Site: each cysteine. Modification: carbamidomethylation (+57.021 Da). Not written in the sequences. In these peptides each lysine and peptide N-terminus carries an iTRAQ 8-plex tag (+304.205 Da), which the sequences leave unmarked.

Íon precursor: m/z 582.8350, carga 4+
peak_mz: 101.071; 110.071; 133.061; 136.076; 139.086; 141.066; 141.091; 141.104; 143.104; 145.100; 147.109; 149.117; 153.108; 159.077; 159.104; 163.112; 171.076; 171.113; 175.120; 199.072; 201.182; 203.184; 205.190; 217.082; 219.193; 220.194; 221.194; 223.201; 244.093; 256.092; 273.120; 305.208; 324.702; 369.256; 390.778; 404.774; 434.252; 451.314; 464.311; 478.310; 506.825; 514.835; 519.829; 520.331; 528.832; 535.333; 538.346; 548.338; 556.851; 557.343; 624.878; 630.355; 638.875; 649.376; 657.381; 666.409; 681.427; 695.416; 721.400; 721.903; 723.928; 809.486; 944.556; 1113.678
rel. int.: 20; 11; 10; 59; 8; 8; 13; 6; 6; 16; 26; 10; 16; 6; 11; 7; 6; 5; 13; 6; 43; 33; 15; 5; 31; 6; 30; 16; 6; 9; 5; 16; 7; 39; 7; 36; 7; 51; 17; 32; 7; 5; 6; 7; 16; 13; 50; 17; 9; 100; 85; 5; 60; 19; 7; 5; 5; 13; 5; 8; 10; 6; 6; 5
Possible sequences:
1. KAFTGYLGTDQSK, 99%
Intensity explained: 53% | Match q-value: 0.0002 | Order not fixed by the main ion series: T9-D10
What each peak is: 101.071 [Imm-Q], 136.076 [Imm-Y], 141.066 [internal TG-H2O], 159.077 [internal TG], 171.113 [internal LG], 199.072 [internal TD-H2O], 217.082 [internal TD], 244.093 [internal DQ], 305.208 [intact tag], 324.702 [y3-H2O++], 369.256 [b1++], 404.774 [b2++], 451.314 [y1+], 478.310 [b3++], 519.829 [b4-H2O++], 520.331 [y2-H2O+], 528.832 [b4++], 538.346 [y2+], 548.338 [b5-H2O++], 557.343 [b5++], 630.355 [b6-NH3++], 638.875 [b6++], 649.376 [y3-NH3+], 666.409 [y3+], 695.416 [b7++], 723.928 [b8++], 1113.678 [b5+]

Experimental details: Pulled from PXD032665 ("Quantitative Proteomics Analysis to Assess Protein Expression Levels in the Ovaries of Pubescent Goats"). Biological source: Capra hircus. The sample: strain: Anhui white goat; material: ovary; itraq mix: prepubertal and pubertal ovaries. The protein sample was treated with trypsin for digestion. Instrument of acquisition: Q Exactive HF.